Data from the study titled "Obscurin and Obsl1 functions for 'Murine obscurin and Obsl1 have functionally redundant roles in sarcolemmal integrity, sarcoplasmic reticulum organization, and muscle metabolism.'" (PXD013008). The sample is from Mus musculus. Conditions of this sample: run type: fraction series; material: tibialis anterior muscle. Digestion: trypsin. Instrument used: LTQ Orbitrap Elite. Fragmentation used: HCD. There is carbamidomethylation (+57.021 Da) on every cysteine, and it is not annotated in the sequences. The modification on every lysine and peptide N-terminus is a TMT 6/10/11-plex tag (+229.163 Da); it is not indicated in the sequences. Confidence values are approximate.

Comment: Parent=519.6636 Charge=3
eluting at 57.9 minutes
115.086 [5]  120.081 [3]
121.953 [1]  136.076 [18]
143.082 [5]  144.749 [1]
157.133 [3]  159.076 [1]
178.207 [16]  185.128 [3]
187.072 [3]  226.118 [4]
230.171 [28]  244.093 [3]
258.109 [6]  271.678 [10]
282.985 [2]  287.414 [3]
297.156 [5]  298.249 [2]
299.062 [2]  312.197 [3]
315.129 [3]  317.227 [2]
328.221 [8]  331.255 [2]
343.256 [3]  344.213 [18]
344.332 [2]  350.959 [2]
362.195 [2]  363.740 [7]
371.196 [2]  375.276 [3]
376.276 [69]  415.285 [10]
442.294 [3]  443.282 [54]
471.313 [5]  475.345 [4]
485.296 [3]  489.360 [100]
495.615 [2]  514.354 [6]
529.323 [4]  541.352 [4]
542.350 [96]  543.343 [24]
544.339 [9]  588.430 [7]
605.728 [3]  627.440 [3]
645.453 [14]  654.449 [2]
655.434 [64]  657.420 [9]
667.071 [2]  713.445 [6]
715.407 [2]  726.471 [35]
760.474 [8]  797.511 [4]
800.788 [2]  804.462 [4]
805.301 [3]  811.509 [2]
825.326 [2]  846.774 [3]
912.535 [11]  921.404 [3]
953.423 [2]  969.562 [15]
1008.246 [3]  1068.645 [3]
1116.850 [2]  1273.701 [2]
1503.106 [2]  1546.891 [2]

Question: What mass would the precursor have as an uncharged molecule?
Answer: Mass (neutral) 1555.969 Da, computed as (m/z − 1.00728) × 3.

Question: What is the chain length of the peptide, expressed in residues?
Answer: Residue count: 11.

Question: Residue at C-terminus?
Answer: It is lysine (K).

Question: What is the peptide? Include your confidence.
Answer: NVVIAADGVLK
Match confidence: 99%
Next best: n/a

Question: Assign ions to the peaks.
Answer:
489.36	y2
542.35	b3
376.28	y1
655.43	b4
443.28	b2
726.47	b5
230.17	tag ion
344.21	b1
969.56	b8
645.45	y4
912.54	b7
415.29	a2
760.47	y5
588.43	y3
514.35	a3
258.11	AAD internal
143.08	AA internal
115.09	AA-CO internal
797.51	b6
627.44	y4-H2O
244.09	ADG internal
157.13	IA-CO internal
187.07	AD internal
185.13	IA internal
315.13	AADG internal
371.20	IAAD internal
159.08	AD-CO internal

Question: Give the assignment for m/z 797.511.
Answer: Peak m/z 797.511 -> b6: the first 6 residues (NVVIAA), charge 1+.